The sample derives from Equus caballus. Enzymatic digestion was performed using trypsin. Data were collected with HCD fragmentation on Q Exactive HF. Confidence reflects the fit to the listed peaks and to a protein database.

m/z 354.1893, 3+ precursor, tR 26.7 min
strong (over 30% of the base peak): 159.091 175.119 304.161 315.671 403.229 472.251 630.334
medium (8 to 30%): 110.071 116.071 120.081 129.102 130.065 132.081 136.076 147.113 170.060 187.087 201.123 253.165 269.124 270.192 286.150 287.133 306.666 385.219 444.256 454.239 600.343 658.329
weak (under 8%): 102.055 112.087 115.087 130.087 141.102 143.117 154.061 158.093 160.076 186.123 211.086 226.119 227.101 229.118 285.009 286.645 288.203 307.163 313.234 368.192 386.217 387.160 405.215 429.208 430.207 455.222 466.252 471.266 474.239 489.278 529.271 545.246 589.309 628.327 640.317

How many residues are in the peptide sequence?
Its length is 8 residues.

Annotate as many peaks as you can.
175.119 [y1]; 304.161 [y2]; 403.229 [y3]; 589.309 [y4]; 226.119 [y5³⁺]; 474.239 [y7²⁺]; 270.192 [b2]; 385.219 [b3]; 472.251 [b4]; 658.329 [b5]; 158.093 [y1-NH3]; 286.150 [y2-H2O]; 287.133 [y2-NH3]; 286.645 [y4-NH3²⁺]; 253.165 [b2-NH3]; 368.192 [b3-NH3]; 454.239 [b4-H2O]; 455.222 [b4-NH3]; 640.317 [b5-H2O]; 444.256 [a4]; 630.334 [a5]; 201.123 [internal VE-CO]; 229.118 [internal VE]; 545.246 [internal RDSW]; 102.055 [Imm-E]; 112.087 [Imm-R-NH3]; 159.091 [Imm-W]

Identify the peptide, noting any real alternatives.
LRDSWVER, firm